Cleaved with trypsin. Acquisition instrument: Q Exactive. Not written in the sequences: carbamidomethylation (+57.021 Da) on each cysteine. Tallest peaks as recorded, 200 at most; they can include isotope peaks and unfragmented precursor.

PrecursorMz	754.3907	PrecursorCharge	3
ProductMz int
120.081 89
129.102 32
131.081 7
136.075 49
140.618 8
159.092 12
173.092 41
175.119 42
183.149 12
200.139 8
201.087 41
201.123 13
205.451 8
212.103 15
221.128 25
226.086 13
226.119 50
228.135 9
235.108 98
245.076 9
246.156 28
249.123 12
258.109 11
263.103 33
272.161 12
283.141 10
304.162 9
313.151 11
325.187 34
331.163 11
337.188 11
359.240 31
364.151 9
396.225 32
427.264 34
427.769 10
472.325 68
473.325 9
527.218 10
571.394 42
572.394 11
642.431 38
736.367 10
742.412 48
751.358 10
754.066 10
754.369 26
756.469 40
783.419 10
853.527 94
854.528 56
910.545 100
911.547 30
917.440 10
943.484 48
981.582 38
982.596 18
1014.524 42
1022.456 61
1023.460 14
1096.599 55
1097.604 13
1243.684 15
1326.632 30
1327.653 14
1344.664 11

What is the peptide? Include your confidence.
AEGTPQVAYTFDAGPNAVLIAR, secure, 99%

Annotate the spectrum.
910.545 y9, 235.108 AY internal, 853.527 y8, 120.081 immonium F, 472.325 y4, 854.528 y8 isotope, 1096.599 y11, 226.119 PQ internal, 136.075 immonium Y, 943.484 y18-NH3(2+), 571.394 y5, 175.119 y1, 173.092 a2, 201.087 b2, 756.469 y7, 981.582 y10, 642.431 y6, 325.187 PQV internal, 427.264 y8(2+), 263.103 FD internal, 396.225 PQVA internal, 359.240 y3, 911.547 y9 isotope, 246.156 y2, 221.128 TF-CO internal, 1243.684 y12, 212.103 PN internal, 1097.604 y11 isotope, 249.123 TF internal, 258.109 b3, 572.394 y5 isotope, 527.218 YTFD internal, 427.769 y8(2+) isotope, 917.440 b9, 736.367 b8-H2O, 283.141 PNA internal, 364.151 TFD internal, 473.325 y4 isotope, 228.135 QV internal, 200.139 QV-CO internal

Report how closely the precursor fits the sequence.
A theoretical m/z of 754.3902 puts the error at +0.7 ppm.

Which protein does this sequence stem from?
Diphosphomevalonate decarboxylase (MDC, A8WBX7), residues 302 to 323.

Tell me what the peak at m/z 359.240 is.
The ion at m/z 359.240 is y3, corresponding to the last 3 residues (IAR), charge 1+.

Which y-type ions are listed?
y1, y2, y3, y4, y5, y6, y7, y8, y9, y10, y11 and y12.